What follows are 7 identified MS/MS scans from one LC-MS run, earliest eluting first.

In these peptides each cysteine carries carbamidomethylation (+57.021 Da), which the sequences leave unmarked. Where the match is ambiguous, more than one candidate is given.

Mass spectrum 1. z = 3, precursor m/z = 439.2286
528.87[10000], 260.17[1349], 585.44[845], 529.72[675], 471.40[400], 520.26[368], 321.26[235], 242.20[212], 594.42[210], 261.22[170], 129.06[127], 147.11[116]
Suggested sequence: NVRRDANDDLK
Reliability: 0.90
Could also be: -
Calculated monoisotopic mass: 1314.6640 Da
Explained intensity: 90%
Bonds covered: 4 of 10
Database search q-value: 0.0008
Assignments:
- 528.87: b9^2
- 260.17: y2
- 585.44: b10^2
- 471.40: b8^2
- 321.26: b5^2
- 242.20: y2-18
- 129.06: y1-18
- 147.11: y1

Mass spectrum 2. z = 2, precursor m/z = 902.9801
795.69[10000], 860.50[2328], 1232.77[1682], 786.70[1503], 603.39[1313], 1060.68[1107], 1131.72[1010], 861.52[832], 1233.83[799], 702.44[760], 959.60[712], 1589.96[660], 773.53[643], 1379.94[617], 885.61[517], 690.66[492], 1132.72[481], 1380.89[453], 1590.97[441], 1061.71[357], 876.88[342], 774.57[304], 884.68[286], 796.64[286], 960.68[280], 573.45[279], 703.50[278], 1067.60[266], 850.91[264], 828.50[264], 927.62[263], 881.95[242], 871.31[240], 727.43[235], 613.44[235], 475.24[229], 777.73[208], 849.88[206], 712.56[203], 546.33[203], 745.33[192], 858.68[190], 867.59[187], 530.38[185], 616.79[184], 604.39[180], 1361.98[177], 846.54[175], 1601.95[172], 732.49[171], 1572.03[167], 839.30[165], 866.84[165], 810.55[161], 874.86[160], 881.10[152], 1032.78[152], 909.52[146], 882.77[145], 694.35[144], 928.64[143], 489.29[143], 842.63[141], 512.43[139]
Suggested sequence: SQPLFTATVSAVGGREGK
Reliability: 0.99
Could also be: -
Calculated monoisotopic mass: 1803.9479 Da
Explained intensity: 81%
Bonds covered: 12 of 17
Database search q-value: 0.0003
Assignments:
- 795.69: y16^2
- 860.50: y9
- 1232.77: y13
- 786.70: y16-18^2
- 603.39: y6
- 1060.68: y11
- 1131.72: y12
- 861.52: y9 M+1
- 1233.83: y13 M+1
- 702.44: y7
- 959.60: y10
- 1589.96: y16
- 773.53: y8
- 1379.94: y14
- 690.66: y14^2
- 1132.72: y12 M+1
- 1380.89: y14 M+1
- 1590.97: y16 M+1
- 1061.71: y11 M+1
- 774.57: y8 M+1
- 960.68: y10 M+1
- 573.45: b5
- 703.50: y7 M+1
- 828.50: b8-18
- 927.62: b9-18
- 727.43: b7-18
- 546.33: y5
- 604.39: y6 M+1
- 846.54: b8
- 1601.95: b16

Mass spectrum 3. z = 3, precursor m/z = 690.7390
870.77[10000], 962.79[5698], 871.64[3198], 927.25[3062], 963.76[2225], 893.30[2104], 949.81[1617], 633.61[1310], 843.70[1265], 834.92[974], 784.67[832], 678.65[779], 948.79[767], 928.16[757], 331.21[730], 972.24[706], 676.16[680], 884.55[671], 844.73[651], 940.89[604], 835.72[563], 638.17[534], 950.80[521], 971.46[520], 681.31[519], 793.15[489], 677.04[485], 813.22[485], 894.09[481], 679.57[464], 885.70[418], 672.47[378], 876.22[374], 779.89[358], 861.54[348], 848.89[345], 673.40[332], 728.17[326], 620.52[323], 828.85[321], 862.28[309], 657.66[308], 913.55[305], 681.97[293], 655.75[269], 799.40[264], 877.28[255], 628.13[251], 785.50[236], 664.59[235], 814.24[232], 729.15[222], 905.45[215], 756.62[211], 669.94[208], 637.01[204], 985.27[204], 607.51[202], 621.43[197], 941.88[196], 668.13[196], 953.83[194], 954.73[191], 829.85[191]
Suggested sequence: TAIVTGASRGIGRSIALDLAK
Reliability: 0.99
Could also be: -
Calculated monoisotopic mass: 2069.1957 Da
Explained intensity: 51%
Bonds covered: 7 of 20
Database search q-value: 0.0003
Assignments:
- 870.77: b18^2
- 962.79: b20^2
- 927.25: b19^2
- 893.30: y18^2
- 949.81: y19^2
- 633.61: y19^3
- 843.70: y17^2
- 834.92: y17-18^2 or y17-17^2
- 331.21: y3
- 607.51: y12^2

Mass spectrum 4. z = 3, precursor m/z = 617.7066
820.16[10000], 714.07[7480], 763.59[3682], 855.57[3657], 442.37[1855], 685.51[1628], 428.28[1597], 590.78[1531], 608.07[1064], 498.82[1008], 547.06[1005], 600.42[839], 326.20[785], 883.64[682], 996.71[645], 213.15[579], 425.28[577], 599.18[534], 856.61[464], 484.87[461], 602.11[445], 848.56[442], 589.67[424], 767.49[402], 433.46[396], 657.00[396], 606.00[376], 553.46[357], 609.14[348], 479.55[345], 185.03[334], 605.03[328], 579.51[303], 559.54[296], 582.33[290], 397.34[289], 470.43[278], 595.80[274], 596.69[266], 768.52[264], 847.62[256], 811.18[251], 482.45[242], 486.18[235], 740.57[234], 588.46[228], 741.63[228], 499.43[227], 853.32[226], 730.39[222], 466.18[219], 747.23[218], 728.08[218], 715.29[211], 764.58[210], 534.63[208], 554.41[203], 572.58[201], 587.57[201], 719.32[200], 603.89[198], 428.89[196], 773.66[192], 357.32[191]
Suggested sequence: VILVGGSTRIPAVQEAIK
Reliability: 0.99
Could also be: -
Calculated monoisotopic mass: 1850.0989 Da
Explained intensity: 71%
Bonds covered: 8 of 17
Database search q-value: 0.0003
Assignments:
- 820.16: y16^2
- 714.07: y14^2
- 763.59: y15^2
- 855.57: y8
- 442.37: b9^2 or y4-18
- 685.51: y13^2
- 428.28: y8^2
- 498.82: b10^2
- 547.06: y16^3 or b11^2
- 326.20: b3
- 883.64: b9
- 996.71: b10
- 213.15: b2
- 425.28: b4
- 856.61: y8 M+1
- 484.87: y9^2
- 657.00: y12^2
- 482.45: b5
- 588.46: y5

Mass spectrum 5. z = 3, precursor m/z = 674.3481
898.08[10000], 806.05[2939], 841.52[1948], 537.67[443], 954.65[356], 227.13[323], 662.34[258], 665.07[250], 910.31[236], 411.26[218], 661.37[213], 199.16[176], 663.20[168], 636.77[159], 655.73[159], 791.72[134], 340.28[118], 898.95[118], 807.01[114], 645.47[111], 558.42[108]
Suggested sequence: IIIAPSFADIFHQNCFK
Reliability: 0.90
Could also be: -
Calculated monoisotopic mass: 2020.0241 Da
Explained intensity: 88%
Bonds covered: 4 of 16
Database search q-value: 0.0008
Assignments:
- 898.08: y15^2
- 806.05: y13^2
- 841.52: y14^2
- 537.67: y13^3
- 954.65: y16^2
- 227.13: b2
- 411.26: b4
- 340.28: b3

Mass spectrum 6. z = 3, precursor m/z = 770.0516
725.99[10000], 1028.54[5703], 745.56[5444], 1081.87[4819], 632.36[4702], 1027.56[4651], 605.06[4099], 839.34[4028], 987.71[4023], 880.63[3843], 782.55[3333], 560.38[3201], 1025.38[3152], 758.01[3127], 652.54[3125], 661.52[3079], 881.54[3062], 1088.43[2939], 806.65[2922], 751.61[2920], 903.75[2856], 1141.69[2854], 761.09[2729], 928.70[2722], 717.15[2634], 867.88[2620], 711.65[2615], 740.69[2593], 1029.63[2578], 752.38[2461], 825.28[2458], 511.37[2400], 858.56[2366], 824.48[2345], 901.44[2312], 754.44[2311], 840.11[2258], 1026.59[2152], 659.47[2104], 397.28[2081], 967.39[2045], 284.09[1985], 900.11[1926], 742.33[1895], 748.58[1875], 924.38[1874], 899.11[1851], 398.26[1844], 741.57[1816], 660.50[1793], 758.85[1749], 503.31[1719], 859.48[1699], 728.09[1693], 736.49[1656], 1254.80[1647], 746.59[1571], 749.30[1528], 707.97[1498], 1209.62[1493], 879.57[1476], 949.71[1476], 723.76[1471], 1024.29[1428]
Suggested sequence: ATEM(ox)NLNRDFIELIENEIK
Reliability: 0.90
Could also be: -
Calculated monoisotopic mass: 2307.1417 Da
Explained intensity: 37%
Bonds covered: 8 of 18
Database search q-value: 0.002
Assignments:
- 725.99: b12^2
- 745.56: y6
- 1081.87: b18^2
- 632.36: y5
- 605.06: b10^2
- 839.34: b14^2
- 987.71: y8
- 782.55: b13^2
- 1025.38: b17^2
- 652.54: b11-18^2
- 661.52: b11^2
- 903.75: b15^2
- 717.15: b12-18^2
- 858.56: y7
- 659.47: b6-17
- 503.31: y4
- 746.59: y6 M+1

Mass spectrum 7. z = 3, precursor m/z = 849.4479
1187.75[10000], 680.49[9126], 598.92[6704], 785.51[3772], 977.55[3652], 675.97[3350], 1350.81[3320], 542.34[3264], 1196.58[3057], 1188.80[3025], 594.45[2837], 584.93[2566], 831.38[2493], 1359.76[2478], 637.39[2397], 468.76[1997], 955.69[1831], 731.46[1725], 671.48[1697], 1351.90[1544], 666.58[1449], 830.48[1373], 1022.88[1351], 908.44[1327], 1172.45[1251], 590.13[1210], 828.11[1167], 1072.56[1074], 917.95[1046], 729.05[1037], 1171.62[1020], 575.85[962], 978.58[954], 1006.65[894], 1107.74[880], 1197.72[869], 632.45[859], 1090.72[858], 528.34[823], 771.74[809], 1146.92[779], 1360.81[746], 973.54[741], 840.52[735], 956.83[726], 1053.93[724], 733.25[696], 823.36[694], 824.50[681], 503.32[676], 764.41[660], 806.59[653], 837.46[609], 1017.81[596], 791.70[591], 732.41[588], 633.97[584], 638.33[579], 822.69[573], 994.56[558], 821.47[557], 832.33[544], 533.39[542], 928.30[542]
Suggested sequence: ETRLHPSDFIYPIFVVEGLEGK
Reliability: 0.99
Could also be: -
Calculated monoisotopic mass: 2545.3217 Da
Explained intensity: 74%
Bonds covered: 14 of 21
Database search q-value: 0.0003
Assignments:
- 1187.75: y11
- 680.49: b11^2
- 598.92: b10^2
- 785.51: b13^2
- 977.55: y9
- 675.97: y12^2
- 1350.81: y12
- 542.34: b9^2
- 1196.58: b10
- 1188.80: y11 M+1
- 594.45: y11^2
- 1359.76: b11
- 637.39: b5
- 468.76: b8^2
- 955.69: y17^2
- 731.46: y7
- 671.48: b11-18^2
- 1351.90: y12 M+1
- 830.48: y8
- 1022.88: b17^2
- 908.44: b15^2 or a8
- 1172.45: b20^2
- 729.05: b12^2
- 978.58: y9 M+1
- 1107.74: b19^2
- 1197.72: b10 M+1
- 632.45: y6
- 1090.72: y10
- 1360.81: b11 M+1
- 503.32: y5
- 638.33: b5 M+1
- 821.47: b7

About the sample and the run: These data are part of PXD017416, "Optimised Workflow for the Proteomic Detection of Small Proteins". Sampled organism(s): Bacillus subtilis subsp. subtilis str. 168. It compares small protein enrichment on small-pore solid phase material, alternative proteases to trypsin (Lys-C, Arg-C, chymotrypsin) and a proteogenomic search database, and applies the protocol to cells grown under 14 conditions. Experimental condition: strain: 168 trp+; material: cells (intracellular proteins); extract: Lys-C digest; method: LTQ Orbitrap Elite, CID. Digestion was done with trypsin. Spectra were acquired by CID fragmentation. Fragment tolerance: 0.5 m/z.